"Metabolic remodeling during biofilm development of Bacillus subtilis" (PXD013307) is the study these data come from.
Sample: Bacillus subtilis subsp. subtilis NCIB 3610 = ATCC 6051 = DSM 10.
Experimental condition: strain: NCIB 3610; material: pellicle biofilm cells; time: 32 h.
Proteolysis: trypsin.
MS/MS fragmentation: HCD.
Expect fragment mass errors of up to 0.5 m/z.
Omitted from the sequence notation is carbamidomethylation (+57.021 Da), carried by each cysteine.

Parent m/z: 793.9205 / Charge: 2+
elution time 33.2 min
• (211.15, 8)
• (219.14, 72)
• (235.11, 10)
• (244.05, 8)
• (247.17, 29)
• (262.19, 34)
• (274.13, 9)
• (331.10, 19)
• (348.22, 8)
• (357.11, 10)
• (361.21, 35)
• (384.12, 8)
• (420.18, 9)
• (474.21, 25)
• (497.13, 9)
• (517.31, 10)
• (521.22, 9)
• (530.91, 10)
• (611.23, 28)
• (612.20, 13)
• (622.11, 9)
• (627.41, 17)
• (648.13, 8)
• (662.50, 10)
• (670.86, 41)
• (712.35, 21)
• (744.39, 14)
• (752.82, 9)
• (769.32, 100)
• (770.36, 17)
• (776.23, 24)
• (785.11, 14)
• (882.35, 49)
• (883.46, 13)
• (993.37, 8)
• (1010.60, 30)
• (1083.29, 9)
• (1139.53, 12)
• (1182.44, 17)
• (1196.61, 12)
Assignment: VFSGGEQLGTHLVSR
Conf.: 99%
Mods: none
Mass error: +3.3 ppm
Bonds covered: 13 of 14
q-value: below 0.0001
Species: Bacillus subtilis
Residues whose order the peaks leave open: S14-R15
Fragment matches:
a2 219.14
y2-H2O 244.05
b2 247.17
y2 262.19
y3 361.21
a5 420.18
y4 474.21
y5 611.23
y5 isotope 612.20
y12++ 627.41
y13++ 670.86
y6 712.35
y14++ 744.39
y7 769.32
y7 isotope 770.36
prec-H2O++ 785.11
y8 882.35
y8 isotope 883.46
y9-NH3 993.37
y9 1010.60
y10 1139.53
y11 1196.61